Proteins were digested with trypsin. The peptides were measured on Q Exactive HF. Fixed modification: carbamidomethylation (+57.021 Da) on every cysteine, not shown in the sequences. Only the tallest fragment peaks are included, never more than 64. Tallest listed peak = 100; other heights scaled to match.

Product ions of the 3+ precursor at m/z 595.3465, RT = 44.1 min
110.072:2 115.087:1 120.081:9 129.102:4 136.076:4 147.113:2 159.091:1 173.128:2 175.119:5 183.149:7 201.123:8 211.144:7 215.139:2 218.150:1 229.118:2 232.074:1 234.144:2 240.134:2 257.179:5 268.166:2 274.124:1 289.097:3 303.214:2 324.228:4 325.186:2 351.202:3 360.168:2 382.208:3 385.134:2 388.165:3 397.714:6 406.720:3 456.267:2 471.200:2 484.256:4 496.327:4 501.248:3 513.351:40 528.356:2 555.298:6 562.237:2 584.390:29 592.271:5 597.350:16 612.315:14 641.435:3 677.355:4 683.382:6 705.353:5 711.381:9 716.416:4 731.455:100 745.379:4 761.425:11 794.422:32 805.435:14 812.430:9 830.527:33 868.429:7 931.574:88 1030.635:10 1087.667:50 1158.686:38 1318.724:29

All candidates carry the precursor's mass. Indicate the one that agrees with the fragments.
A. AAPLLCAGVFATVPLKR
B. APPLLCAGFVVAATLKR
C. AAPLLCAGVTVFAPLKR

C. Count of matched b and y ions: 11 for A, 2 for B and 14 for C.

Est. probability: 0.99
Matched peaks: 175.119 -> y1, 303.214 -> y2, 513.351 -> y4, 257.179 -> y4(2+), 584.390 -> y5, 731.455 -> y6, 830.527 -> y7, 931.574 -> y8, 1030.635 -> y9, 1087.667 -> y10, 1158.686 -> y11, 1318.724 -> y12, 716.416 -> y13(2+), 240.134 -> b3, 496.327 -> y4-NH3, 115.087 -> a2, 173.128 -> VT-CO internal, 183.149 -> PL-CO internal, 201.123 -> VT internal, 211.144 -> PL internal, 232.074 -> CA internal, 274.124 -> LC internal, 289.097 -> CAG internal, 324.228 -> PLL internal, 388.165 -> CAGV internal, 484.256 -> PLLC internal, 555.298 -> PLLCA internal, 612.315 -> PLLCAG internal, 120.081 -> imm. F